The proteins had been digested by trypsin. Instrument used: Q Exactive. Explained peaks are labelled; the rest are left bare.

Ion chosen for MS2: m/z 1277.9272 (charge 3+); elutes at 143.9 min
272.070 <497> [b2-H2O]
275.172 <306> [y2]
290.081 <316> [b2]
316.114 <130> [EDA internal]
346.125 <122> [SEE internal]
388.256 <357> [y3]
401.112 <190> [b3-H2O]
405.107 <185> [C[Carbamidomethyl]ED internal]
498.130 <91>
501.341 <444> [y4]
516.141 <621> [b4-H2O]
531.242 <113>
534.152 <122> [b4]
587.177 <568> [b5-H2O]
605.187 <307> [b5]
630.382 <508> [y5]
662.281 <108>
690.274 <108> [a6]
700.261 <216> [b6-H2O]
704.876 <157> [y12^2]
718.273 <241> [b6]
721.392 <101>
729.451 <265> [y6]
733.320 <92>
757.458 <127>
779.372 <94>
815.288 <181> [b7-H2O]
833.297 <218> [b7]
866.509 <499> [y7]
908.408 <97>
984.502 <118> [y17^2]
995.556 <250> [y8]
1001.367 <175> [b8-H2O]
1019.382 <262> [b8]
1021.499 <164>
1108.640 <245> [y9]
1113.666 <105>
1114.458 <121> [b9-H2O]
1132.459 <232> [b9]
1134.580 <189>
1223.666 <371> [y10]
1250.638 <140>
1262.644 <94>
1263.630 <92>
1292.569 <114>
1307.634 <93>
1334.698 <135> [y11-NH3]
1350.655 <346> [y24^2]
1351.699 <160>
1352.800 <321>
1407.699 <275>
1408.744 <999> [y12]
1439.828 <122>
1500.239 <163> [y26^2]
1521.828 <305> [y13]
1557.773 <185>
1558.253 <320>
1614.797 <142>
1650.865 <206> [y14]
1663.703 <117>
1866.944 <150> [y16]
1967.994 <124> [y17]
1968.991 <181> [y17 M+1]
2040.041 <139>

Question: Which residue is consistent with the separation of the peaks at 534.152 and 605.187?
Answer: Delta = 71.035; match: alanine (A) (residue mass 71.037).

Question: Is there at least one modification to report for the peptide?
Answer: Yes: carbamidomethylation on C2.

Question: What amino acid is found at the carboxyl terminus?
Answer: Residue: lysine (K).

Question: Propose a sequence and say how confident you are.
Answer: EC[Carbamidomethyl]EDALDWISDKEAMATSEELGQDLEHVELLQK
How sure: very strong

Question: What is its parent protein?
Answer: Spectrin alpha chain, non-erythrocytic 1 (sptan1, A0A8C4ER16), residues 157 to 189.